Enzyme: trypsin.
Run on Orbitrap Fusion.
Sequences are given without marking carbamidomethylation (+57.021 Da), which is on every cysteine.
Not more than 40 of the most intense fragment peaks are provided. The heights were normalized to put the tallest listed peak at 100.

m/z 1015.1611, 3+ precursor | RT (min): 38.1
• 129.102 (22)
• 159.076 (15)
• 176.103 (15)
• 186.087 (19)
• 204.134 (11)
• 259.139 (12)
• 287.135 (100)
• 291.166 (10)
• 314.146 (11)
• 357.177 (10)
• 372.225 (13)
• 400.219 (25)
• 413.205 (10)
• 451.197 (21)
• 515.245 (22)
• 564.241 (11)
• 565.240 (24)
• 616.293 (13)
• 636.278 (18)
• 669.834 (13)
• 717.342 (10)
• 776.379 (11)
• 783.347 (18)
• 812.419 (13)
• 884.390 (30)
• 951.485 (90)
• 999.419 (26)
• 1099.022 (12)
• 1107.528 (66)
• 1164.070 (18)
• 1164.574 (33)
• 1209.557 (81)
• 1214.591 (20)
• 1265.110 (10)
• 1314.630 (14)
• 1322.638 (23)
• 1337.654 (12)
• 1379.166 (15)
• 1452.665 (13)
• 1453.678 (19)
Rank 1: TGQLDTSLGQQYSIVDKPIDTFANCSGK 0.99
PTMs: only the fixed ones
Precursor mass error: +0.3 ppm
Matched intensity: 67%
Order not shown by the fragments: T1-G2, S7-I14, P18-I19, G27-K28
Fragment ions: 204.13: y(2) | 291.17: y(3) | 451.20: y(4) | 565.24: y(5) | 636.28: y(6) | 783.35: y(7) | 884.39: y(8) | 999.42: y(9) | 1209.56: y(11) | 1337.65: y(12) | 1452.67: y(13) | 776.38: y(14)++ | 1214.59: y(22)++ | 1265.11: y(23)++ | 1322.64: y(24)++ | 1379.17: y(25)++ | 159.08: b(2) | 287.14: b(3) | 400.22: b(4) | 515.25: b(5) | 616.29: b(6) | 129.10: y(1)-H2O | 259.14: a(3) | 372.23: a(4) | 186.09: int(GQ) | 314.15: int(GQQ) | 357.18: int(QLD) | 1453.68: y(13) iso1